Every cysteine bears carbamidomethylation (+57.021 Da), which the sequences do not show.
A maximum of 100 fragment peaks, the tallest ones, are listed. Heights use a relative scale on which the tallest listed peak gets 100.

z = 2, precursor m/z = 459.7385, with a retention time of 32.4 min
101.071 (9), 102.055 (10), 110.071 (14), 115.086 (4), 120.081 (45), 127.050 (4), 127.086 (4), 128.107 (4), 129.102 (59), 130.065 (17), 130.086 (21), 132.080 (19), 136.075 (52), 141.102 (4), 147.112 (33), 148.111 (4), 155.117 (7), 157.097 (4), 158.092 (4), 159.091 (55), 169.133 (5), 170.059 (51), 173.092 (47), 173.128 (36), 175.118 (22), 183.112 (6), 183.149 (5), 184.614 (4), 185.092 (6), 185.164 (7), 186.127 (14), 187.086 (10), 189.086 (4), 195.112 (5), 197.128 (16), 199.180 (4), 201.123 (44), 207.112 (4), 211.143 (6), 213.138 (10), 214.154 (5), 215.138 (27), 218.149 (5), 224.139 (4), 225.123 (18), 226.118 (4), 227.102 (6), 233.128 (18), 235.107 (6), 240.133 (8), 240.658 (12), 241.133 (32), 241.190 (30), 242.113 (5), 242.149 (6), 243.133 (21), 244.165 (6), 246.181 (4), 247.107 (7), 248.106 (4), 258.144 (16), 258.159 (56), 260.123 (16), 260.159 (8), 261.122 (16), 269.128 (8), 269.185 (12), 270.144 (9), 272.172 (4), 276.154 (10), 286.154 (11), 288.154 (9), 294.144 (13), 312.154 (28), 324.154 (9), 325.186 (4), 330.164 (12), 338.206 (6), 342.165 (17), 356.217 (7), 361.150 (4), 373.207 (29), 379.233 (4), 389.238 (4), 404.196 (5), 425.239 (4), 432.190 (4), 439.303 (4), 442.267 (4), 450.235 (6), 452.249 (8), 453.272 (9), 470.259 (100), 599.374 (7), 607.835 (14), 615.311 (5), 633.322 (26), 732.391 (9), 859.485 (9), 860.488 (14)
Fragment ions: 102.055 immonium E; 129.102 y1-H2O+; 130.086 y1-NH3+; 136.075 immonium Y; 147.112 y1+; 159.091 immonium W; 258.144 y2-H2O+; 258.159 a2+; 276.154 y2+; 286.154 b2+; 324.154 int PPE; 373.207 y3+; 452.249 y4-H2O+; 470.259 y4+; 615.311 y5-H2O+; 633.322 y5+; 732.391 y6+
Best hit: WVYPPEK
Estimated probability: 0.99
Modified residues: none
Elemental formula: C46H63N9O11
Bond coverage: 6 of 6
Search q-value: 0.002
Protein: Hemopexin (HPX, P02790)
Species: Homo sapiens
Cleavage: one end was not made by the enzyme

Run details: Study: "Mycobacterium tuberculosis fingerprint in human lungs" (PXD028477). Species listed for the study: Homo sapiens and Mycobacterium tuberculosis H37Rv. Experimental condition: material: exhaled breath condensate; extract: total protein, trypsin digest. The digestion used trypsin. Mass spectrometer used: Q Exactive HF-X.